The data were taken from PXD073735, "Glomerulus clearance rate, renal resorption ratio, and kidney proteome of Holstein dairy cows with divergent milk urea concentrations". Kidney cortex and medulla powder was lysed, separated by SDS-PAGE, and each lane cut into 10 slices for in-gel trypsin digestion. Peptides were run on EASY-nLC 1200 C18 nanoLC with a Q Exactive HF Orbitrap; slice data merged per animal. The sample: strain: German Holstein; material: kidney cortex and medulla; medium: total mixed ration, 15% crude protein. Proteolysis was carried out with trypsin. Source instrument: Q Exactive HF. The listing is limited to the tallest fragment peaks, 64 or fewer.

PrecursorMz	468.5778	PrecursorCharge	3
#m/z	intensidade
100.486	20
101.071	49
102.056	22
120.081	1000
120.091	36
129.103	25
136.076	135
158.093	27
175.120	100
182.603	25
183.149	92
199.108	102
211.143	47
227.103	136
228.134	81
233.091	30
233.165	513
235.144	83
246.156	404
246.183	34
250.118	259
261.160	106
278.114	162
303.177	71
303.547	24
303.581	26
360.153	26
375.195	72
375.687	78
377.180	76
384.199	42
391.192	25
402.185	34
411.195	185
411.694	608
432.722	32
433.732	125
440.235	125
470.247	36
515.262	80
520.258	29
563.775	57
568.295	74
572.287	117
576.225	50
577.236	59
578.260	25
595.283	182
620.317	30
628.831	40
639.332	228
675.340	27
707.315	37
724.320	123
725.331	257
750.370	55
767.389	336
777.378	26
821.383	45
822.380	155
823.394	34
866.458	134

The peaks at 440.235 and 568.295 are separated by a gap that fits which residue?
Gap of 128.060 observed, consistent with residue mass 128.059 for glutamine (Q).

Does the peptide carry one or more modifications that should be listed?
No reportable modification.

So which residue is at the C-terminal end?
Arginine, written R.

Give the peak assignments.
175.12 y_1 | 303.18 y_2 | 440.24 y_3 | 568.30 y_4 | 639.33 y_5 | 767.39 y_6 | 384.20 y_6^2 | 866.46 y_7 | 433.73 y_7^2 | 515.26 y_8^2 | 572.29 y_9^2 | 628.83 y_10^2 | 261.16 b_2 | 158.09 y_1-NH3 | 750.37 y_6-NH3 | 375.69 y_6-NH3^2 | 563.78 y_9-NH3^2 | 520.26 b_4-H2O | 233.17 a_2 | 228.13 internal LN | 250.12 internal NY-CO | 278.11 internal NY | 377.18 internal NYV | 101.07 imm Q | 120.08 imm F | 136.08 imm Y

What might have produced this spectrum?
{"FLNYVQAQHQR": "secure"}